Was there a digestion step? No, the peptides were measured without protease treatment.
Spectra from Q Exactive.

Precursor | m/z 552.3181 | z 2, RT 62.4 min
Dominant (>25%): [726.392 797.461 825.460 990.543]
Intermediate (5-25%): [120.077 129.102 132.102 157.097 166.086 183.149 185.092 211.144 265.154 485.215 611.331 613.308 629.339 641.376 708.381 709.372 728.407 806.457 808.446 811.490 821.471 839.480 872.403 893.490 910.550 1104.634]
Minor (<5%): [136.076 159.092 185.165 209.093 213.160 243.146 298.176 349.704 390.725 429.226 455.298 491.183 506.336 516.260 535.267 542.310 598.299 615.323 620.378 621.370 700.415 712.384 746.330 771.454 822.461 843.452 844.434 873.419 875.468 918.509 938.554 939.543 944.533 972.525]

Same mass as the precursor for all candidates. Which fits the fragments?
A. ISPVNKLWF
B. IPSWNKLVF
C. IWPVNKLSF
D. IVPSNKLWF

Final answer: B, IPSWNKLVF.

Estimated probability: 0.99
Ions assigned: 157.097 = internal PS-CO, 159.092 = imm(W), 166.086 = y1, 183.149 = a2, 185.092 = internal PS, 185.165 = internal LV-CO, 211.144 = b2, 213.160 = internal LV, 243.146 = internal NK, 265.154 = y2, 298.176 = b3, 429.226 = internal WNK, 455.298 = internal NKLV, 485.215 = internal PSWN, 506.336 = y4, 516.260 = internal SWNK, 542.310 = internal WNKL, 598.299 = b5, 613.308 = internal PSWNK, 620.378 = y5, 708.381 = b6-H2O, 709.372 = b6-NH3, 726.392 = b6, 806.457 = y6, 821.471 = b7-H2O, 822.461 = b7-NH3, 839.480 = b7, 893.490 = y7, 910.550 = a8, 938.554 = b8, 972.525 = y8-H2O, 990.543 = y8